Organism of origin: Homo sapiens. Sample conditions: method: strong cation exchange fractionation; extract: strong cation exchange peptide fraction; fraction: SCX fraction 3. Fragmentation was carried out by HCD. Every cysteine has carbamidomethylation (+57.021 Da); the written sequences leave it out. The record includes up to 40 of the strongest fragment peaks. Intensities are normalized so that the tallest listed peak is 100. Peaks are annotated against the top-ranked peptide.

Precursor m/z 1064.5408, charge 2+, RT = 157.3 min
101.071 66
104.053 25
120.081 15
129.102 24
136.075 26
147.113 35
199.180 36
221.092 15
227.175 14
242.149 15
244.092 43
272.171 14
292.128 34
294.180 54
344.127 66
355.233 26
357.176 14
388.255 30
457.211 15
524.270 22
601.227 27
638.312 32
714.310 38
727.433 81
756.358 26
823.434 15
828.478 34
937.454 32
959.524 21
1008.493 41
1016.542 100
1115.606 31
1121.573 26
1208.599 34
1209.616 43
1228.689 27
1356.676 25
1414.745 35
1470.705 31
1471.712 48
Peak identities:
  147.113 y(1) +K
  388.255 y(3) +IQ
  727.433 y(6) +PEI
  828.478 y(7) +T
  959.524 y(8) +M
  1016.542 y(9) +G
  1115.606 y(10) +V
  1228.689 y(11) +L
  1414.745 y(13) +GE
  601.227 b(6)
  714.310 b(7) +L
  129.102 y(1)-H2O
  101.071 a(2)
  199.180 int(II-CO)
  227.175 int(II)
  242.149 int(IQ)
  344.127 int(PMD)
  355.233 int(IIQ)
  457.211 int(PMDL)
  104.053 Imm-M
Peptide: AGEPMDLGELVGMTPEIIQK
Conf.: 0.99
Next best: none
Modifications: none | Precursor error: +3.7 ppm | Bond coverage: 10 of 19 | Protein's organism: Homo sapiens | Residues the ladder does not order: A1-D6, G8-E9, P15-I17, I18-Q19